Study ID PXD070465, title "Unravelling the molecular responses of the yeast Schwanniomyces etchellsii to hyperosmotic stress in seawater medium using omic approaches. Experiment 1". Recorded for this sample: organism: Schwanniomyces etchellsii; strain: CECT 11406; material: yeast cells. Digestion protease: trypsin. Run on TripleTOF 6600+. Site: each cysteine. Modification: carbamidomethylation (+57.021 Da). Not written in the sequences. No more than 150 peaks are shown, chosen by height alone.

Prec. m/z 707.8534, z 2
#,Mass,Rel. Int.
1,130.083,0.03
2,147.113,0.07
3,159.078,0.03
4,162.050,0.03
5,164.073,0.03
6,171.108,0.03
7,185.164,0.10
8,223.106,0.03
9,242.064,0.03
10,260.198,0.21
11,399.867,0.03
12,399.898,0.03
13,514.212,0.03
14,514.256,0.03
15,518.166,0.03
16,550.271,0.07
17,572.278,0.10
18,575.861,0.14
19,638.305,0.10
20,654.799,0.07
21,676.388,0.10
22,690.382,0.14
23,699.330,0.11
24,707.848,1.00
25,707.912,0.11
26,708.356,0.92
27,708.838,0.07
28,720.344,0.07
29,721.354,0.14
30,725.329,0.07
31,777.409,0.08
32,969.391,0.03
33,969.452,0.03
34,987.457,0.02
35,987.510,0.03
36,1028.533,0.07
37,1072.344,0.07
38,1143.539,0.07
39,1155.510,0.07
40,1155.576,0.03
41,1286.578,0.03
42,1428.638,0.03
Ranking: {"ASIDNHSPFADIK": "99%"}
Modifications: none
Formula: C62H95N17O21
Monoisotopic mass: 1413.6888 Da
Mass error: +2.4 ppm
Bonds covered: 8 of 12
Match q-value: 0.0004
Precursor neutral mass: 1413.692 Da
Order not shown by the fragments: A1-S2, N5-H6, P8-F9, A10-D11
Peak labels:
- y1 +K, 147.113
- y2 +I, 260.198
- y6, 690.382
- y7 +S, 777.409
- y9 +NH, 1028.533
- y10 +D, 1143.539
- y10(2+), 572.278
- b2 +AS, 159.078
- b7, 725.329
- b9 +PF, 969.452
- b11 +AD, 1155.510
- prec-NH3(2+), 699.330